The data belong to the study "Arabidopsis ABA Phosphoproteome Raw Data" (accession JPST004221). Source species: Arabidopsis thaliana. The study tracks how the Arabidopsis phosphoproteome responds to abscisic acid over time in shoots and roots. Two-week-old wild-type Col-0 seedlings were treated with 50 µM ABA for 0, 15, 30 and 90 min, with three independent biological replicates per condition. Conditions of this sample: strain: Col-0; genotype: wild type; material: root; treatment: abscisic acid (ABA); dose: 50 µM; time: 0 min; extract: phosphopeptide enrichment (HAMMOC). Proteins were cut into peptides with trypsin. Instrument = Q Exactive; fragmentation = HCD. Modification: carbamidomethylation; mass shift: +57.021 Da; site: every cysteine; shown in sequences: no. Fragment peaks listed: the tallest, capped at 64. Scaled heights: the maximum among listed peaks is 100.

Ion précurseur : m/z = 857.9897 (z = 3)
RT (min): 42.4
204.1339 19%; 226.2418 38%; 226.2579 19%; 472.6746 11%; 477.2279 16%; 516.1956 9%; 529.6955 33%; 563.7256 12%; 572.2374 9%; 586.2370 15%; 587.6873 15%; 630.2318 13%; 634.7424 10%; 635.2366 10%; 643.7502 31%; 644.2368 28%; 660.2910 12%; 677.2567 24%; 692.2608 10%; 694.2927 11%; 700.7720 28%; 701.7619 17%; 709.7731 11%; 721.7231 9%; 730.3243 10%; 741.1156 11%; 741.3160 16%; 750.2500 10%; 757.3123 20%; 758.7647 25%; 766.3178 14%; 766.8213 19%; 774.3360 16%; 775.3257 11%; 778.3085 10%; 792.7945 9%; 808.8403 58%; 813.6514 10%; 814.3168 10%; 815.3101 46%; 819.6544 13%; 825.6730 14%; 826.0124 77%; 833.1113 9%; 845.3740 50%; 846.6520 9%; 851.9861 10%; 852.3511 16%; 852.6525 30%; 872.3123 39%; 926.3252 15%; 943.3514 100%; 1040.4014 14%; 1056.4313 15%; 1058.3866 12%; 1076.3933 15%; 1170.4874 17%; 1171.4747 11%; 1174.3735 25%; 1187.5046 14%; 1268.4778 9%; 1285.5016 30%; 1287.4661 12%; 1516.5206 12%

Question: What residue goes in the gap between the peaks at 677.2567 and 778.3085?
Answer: The residue mass of threonine (T) is 101.0477, which matches the gap of 101.0518.

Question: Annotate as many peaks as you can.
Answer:
  204.1339 y(2)
  477.2279 y(5)
  644.2368 y(6)
  872.3123 y(8)
  943.3514 y(9)
  1056.4313 y(10)
  1170.4874 y(11)
  1285.5016 y(12)
  677.2567 b(5)
  778.3085 b(6)
  1174.3735 b(9)
  587.6873 b(9)²⁺
  1287.4661 b(10)
  1516.5206 b(12)
  758.7647 b(12)²⁺
  815.3101 b(13)²⁺
  660.2910 y(7)-H3PO4
  774.3360 y(8)-H3PO4
  845.3740 y(9)-H3PO4
  926.3252 y(9)-NH3
  1268.4778 y(12)-NH3
  634.7424 y(12)-NH3²⁺
  1076.3933 b(9)-H3PO4
  635.2366 b(10)-H2O²⁺
  709.7731 b(12)-H3PO4²⁺
  750.2500 b(12)-NH3²⁺
  766.3178 b(13)-H3PO4²⁺
  851.9861 prec-H2O³⁺
  766.8213 b(13)-H3PO4²⁺ isotope

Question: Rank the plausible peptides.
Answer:
1. M(ox)DREETS(ph)DNIDNIANNS(ph)GSEGK, fairly confident, 85%
2. M(ox)DREETS(ph)DNIDNIANNSGS(ph)EGK, doubtful, 10%
The fragments leave the site open.

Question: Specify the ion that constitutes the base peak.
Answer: m/z 943.3514, ion y(9), the last 9 residues (ANNSGSEGK), charge 1+.

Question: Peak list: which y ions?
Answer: y2, y5, y6, y8, y9, y10, y11 and y12.

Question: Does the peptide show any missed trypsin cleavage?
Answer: Yes, 1; the enzyme did not cut after R3.